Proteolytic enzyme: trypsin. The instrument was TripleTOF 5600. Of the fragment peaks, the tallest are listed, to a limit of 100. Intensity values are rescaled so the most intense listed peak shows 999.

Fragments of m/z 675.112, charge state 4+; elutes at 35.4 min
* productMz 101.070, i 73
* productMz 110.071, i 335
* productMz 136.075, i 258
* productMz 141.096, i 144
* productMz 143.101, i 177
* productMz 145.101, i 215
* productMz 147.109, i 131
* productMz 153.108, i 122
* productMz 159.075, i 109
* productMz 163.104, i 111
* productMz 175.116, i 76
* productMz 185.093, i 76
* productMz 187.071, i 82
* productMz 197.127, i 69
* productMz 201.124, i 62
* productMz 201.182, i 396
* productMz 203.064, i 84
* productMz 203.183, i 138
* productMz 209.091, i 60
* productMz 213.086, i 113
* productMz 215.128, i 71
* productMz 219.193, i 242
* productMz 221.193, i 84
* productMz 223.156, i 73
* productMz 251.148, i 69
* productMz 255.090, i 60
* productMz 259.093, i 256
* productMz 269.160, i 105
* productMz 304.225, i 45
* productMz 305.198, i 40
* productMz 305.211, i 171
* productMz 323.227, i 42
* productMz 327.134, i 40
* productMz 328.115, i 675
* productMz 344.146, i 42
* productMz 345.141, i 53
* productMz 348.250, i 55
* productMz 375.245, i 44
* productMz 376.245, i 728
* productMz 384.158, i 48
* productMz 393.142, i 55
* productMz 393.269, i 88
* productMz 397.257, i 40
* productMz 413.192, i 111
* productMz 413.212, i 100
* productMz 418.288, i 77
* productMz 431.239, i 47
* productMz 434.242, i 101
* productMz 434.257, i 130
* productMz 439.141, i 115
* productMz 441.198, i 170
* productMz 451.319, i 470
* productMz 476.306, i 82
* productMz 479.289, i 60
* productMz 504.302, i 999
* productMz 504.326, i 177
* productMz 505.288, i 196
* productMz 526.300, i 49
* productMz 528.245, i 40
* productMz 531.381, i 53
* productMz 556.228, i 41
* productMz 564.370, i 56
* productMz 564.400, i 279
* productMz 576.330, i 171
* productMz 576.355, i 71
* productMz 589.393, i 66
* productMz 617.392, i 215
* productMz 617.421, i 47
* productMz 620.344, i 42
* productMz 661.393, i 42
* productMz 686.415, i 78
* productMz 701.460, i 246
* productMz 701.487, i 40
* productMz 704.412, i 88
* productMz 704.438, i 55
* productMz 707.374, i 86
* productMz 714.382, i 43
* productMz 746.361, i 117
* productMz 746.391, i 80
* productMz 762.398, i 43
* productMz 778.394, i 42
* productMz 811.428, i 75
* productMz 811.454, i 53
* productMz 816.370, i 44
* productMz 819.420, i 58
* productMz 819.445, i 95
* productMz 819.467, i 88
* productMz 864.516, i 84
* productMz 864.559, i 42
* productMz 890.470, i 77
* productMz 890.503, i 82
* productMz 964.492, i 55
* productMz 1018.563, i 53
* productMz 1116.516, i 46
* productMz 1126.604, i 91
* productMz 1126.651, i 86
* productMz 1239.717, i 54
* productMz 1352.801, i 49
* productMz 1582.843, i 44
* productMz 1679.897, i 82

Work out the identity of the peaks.
y(1) +K(+304.21) 451.319 | y(2) +L 564.400 | y(3) +H 701.460 | y(4) +Y 864.516 | y(6) +DF 1126.604 | y(7) +I 1239.717 | y(7)²⁺ 620.344 | y(8) +L 1352.801 | y(10) +DD 1582.843 | y(11) +P 1679.897 | b(1) +(+304.21)-A 376.245 | b(2) +Q 504.302 | b(3) +I 617.392 | b(4) +S 704.412 | b(5) +N(+0.98) 819.445 | b(6) +A 890.503 | b(7) +Q 1018.563 | b(4)-H2O 686.415 | a(1) 348.250 | a(2) 476.306 | a(3) 589.393 | int. PDD 328.115 | int. DDL 344.146 | int. PDDL 441.198 | immonium Q 101.070 | immonium H 110.071 | immonium Y 136.075 | whole tag 305.211

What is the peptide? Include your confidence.
(+304.21)-AQISN(+0.98)AQPDDLIDFYHLK(+304.21) (probable)